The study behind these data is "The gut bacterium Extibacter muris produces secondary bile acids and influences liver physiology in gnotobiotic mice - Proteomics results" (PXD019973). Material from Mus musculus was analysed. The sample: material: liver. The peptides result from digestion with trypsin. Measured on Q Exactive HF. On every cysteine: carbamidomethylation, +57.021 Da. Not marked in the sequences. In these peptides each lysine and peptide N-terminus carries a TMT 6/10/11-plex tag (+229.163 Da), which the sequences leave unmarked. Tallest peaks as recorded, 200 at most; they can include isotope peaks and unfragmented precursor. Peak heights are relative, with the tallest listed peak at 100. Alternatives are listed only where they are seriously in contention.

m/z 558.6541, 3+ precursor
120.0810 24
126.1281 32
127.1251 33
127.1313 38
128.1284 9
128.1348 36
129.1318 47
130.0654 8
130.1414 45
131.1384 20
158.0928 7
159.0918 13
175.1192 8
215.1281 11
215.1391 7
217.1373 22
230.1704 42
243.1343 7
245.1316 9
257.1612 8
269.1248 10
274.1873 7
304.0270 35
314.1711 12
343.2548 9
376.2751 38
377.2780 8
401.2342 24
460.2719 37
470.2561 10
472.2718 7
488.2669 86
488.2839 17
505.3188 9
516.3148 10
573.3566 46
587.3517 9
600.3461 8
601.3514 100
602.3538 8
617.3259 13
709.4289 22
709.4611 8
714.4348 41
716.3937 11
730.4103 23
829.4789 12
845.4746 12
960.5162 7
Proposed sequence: GNSIIMLEALERV
Match confidence: confident
Runners-up: -
Mods: only the fixed ones | Chemical formula: C70[13C]4H129N18[15N]O22S | Error: +1.2 ppm | Bond coverage: 9 of 12 | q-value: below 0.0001 | Protein: Small nuclear ribonucleoprotein G (Snrpg, P62309) | Residues: 64-76 | Taxon: Mus musculus | Precursor neutral mass: 1672.940 Da | Stretches of unproven order: G1-N2, L10-E11, R12-V13
Matched peaks:
y2	274.1873
y4	516.3148
y5	587.3517
y6	716.3937
y7	829.4789
y8	960.5162
b2	401.2342
b3	488.2669
b4	601.3514
b5	714.4348
b6	845.4746
y2-NH3	257.1612
b3-H2O	470.2561
a3	460.2719
a4	573.3566
LE-CO internal	215.1391
IM-CO internal	217.1373
LE internal	243.1343
IM internal	245.1316
LEA internal	314.1711
whole tag	230.1704
reporter	126.1281
reporter	127.1251
reporter	127.1313
reporter	128.1284
reporter	128.1348
reporter	129.1318
reporter	130.1414
reporter	131.1384
b4 isotope	602.3538